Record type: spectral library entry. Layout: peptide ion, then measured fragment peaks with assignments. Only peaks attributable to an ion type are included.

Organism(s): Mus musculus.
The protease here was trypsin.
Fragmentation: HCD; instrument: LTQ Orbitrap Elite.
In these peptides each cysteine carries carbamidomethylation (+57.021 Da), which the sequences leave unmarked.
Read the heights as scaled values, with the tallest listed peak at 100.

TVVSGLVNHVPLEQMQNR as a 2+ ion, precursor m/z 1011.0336
173.1282, 7 a2
175.1181, 3 y1
201.1230, 12 b2
252.1098, 3 internal NH
351.1764, 6 internal VNH
357.2101, 4 internal VSGL
426.2337, 4 b5-H2O
444.2459, 4 b5
450.2451, 3 internal VNHV
529.3352, 3 a6
539.3185, 7 b6-H2O
557.3306, 6 b6
638.3898, 2 b7-H2O
656.3961, 3 b7
676.3203, 7 y5
817.9235, 4 y14++
861.4409, 7 y15++
879.5053, 7 a9
907.5002, 17 b9
910.9731, 5 y16++
978.5689, 5 a10
989.5346, 4 b10-NH3
998.4709, 5 y8-NH3
1002.5200, 13 parent-NH3++
1006.5689, 19 b10
1015.4979, 100 y8
1114.5670, 22 y9
1251.6241, 14 y10
1348.6378, 3 y11-NH3
1365.6677, 20 y11
1464.7432, 12 y12
1721.8776, 4 y15
Probability: 0.99

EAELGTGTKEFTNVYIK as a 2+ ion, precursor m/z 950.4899
129.1021, 100 y1-H2O
130.0863, 34 y1-NH3
136.0755, 72 imm Y
147.1128, 71 y1
183.0766, 40 b2-H2O
201.0865, 38 b2
260.1959, 51 y2
312.1177, 27 b3-H2O
330.1302, 86 b3
423.2610, 81 y3
785.9125, 48 y14++
941.4897, 76 parent-H2O++
941.9778, 90 parent-NH3++
1013.5381, 32 y8
1299.6888, 38 y11
1378.6372, 28 b13
1457.7500, 56 y13
1477.7122, 30 b14
Probability: 0.99